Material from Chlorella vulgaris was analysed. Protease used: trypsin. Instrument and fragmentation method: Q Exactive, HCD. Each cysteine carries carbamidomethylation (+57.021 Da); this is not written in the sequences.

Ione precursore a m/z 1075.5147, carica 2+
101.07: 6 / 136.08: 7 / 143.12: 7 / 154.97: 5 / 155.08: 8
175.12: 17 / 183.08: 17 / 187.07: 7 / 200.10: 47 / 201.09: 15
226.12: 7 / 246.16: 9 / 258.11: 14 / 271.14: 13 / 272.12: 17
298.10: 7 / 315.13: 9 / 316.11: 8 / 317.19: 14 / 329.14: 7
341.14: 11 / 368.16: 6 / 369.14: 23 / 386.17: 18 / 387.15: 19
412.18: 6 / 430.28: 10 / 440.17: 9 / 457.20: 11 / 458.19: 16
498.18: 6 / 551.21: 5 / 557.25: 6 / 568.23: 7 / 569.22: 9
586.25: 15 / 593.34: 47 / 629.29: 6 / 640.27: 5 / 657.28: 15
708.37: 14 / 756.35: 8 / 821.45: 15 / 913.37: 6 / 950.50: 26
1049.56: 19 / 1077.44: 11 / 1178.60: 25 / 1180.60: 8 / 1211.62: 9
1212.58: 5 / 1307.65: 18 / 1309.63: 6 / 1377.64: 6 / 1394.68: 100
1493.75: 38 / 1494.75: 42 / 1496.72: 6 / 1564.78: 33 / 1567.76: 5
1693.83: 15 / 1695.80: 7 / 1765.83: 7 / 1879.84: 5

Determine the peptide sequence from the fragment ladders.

The precursor has m/z 1075.5147 and charge 2+, which gives a neutral mass of 2149.015 Da.

y ions in order from the C-terminus, measured from water plus a proton (19.018):
y1 175.12: +156.10 = R
y2 246.16: +71.04 = A
y3 317.19: +71.03 = A
y4 430.28: +113.09 = L/I
y5 593.34: +163.06 = Y
y6 708.37: +115.03 = D
y7 821.45: +113.08 = L/I
y8 950.50: +129.05 = E
y9 1049.56: +99.06 = V
y10 1178.60: +129.04 = E
y11 1307.65: +129.05 = E
y12 1394.68: +87.03 = S
y13 1493.75: +99.07 = V
y14 1564.78: +71.03 = A
y15 1693.83: +129.05 = E
Step from the last y ion to MH+: 456.19 = a gap (residues unknown)

b series | from N-terminus | start H+ (1.007):
b2 200.10: +199.09 = a gap consistent with A + Q
b3 271.14: +71.04 = A
b4 386.17: +115.03 = D
b5 457.20: +71.03 = A
b6 586.25: +129.05 = E
b7 657.28: +71.03 = A
b8 756.35: +99.07 = V

Partial sequence: <199.09>ADAEAVSEEVELDYLAAR. Mass does not tell L from I, so L stands for either.

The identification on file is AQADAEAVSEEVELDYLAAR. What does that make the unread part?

199.09 = AQ (calculated 199.096)
Its calculated mass is 2149.018 Da, and the precursor gives 2149.015.

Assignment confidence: 99%
Peak identities: imm Q 101.07; imm Y 136.08; y1 175.12; b2-NH3 183.08; int. AD 187.07; b2 200.10; int. AE 201.09; y2 246.16; int. ADA 258.11; b3 271.14; int. AEA 272.12; int. DAE-H2O 298.10; int. QAD 315.13; int. DAE 316.11; y3 317.19; b4-H2O 368.16; b4-NH3 369.14; b4 386.17; int. ADAE 387.15; y4 430.28; b5 457.20; b6-H2O 568.23; b6-NH3 569.22; b6 586.25; y5 593.34; a7 629.29; b7 657.28; y6 708.37; b8 756.35; y7 821.45; y8 950.50; y9 1049.56; y10 1178.60; y11 1307.65; y12-NH3 1377.64; y12 1394.68; y13 1493.75; y13 isotope 1494.75; y14 1564.78; y15 1693.83